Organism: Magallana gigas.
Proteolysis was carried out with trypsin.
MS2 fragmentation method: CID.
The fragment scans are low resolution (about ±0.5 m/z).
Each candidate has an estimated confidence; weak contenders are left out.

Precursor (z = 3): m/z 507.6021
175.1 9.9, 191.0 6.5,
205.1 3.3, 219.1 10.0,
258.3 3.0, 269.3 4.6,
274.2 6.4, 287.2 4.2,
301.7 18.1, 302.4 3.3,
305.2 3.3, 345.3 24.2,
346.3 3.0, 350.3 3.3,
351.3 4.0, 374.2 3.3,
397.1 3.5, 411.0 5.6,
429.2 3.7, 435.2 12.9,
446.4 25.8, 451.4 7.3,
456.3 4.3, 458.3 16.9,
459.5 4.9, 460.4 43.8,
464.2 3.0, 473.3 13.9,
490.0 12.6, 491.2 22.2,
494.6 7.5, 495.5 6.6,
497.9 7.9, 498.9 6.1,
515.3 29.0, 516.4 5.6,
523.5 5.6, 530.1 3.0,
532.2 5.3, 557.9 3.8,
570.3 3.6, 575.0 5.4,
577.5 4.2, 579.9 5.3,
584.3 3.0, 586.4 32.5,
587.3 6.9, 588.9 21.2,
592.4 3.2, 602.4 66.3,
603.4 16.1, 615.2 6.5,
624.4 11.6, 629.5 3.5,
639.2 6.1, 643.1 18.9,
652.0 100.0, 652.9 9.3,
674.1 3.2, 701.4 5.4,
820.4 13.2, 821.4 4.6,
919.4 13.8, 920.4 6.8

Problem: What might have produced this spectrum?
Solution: SMMGGKDLVSGLAVR [0.99]

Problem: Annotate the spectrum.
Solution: 652.0 is y13++ | 602.4 is y6+ | 460.4 is b9++ | 586.4 is y12++ | 515.3 is y5+ | 345.3 is y3+ or b7-H2O++ | 588.9 is b12++ | 643.1 is y13-H2O++ | 301.7 is y6++ | 458.3 is y4+ | 603.4 is y6+ M+1 | 919.4 is b9+ | 820.4 is b8+ | 435.2 is y13+++ | 624.4 is b13++ | 219.1 is b2+ | 175.1 is y1+ | 920.4 is b9+ M+1 | 191.0 is a2+ | 274.2 is y2+ | 516.4 is y5+ M+1 | 701.4 is y7+ | 459.5 is y4+ M+1 | 821.4 is b8+ M+1 | 351.3 is y7++ | 557.9 is y11++ | 592.4 is b6+ | 464.2 is b5+

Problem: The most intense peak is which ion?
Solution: Peak m/z 652.0 -> y13++: the last 13 residues (MGGKDLVSGLAVR), charge 2+.